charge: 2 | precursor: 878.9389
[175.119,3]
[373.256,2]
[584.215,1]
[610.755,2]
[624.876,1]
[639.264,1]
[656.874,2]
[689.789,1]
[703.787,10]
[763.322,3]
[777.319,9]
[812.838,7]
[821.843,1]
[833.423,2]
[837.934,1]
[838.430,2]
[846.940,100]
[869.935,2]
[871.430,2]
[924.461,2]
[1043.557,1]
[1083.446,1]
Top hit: C[+125.0477]SERLPLPM[+15.9949]SEVVR
Est. probability: 0.90
Not ruled out: none found
PTMs: N-ethylmaleimide on C1 and oxidation on M9
Precursor error: -0.9 ppm
Cleavages seen: 5 of 13
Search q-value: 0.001
Residues the ladder does not order: C1-E3, R4-L5, P6-L7, P8-E11
Peak annotations:
| m/z | ion |
|---|---|
| 175.119 | y1 |
| 373.256 | y3 |
| 833.423 | y7 |
| 1043.557 | y9 |
| 656.874 | y11++ |
| 924.461 | b7 |
| 624.876 | y11-CH4SO++ |
| 584.215 | b4-NH3 |
| 846.940 | precursor-CH4SO++ |
| 869.935 | precursor-H2O++ |

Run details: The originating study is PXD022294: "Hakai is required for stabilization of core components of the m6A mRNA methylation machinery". The sample was prepared from Drosophila melanogaster. Experimental condition: strain: S2R+; material: cells; genotype: control knockdown (lacZ dsRNA). Cleaved with trypsin. Precursors were fragmented using HCD; instrument: Q Exactive Plus.